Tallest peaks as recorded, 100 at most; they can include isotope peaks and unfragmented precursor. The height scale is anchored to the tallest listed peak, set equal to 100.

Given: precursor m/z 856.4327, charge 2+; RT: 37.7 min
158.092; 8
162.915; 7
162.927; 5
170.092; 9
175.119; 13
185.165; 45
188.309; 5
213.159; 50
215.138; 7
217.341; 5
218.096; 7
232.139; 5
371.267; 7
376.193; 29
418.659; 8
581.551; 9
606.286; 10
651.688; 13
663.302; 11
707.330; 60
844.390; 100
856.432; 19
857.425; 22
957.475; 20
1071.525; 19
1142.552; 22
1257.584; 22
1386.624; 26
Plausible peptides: {"IVLEDANLHTTEGSGR": "98%"}
Calculated mass: 1710.8537 Da | Precursor mass error: -1.7 ppm | Explained intensity: 80% | Bonds covered: 12 of 15 | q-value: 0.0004 | Precursor neutral mass: 1710.851 Da
Labelled peaks: 158.09 (y1-NH3+); 175.12 (y1+); 185.17 (a2+); 213.16 (b2+); 232.14 (y2+); 376.19 (y4+); 606.29 (y6+); 707.33 (y7+); 844.39 (y8+); 856.43 (precursor++); 957.48 (y9+); 1071.53 (y10+); 1142.55 (y11+); 1257.58 (y12+); 1386.62 (y13+)

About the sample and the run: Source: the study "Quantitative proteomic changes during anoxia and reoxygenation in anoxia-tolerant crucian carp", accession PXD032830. Recorded for this sample: organism: Carassius carassius. Digested with trypsin. Measurements were performed with Q Exactive as the instrument.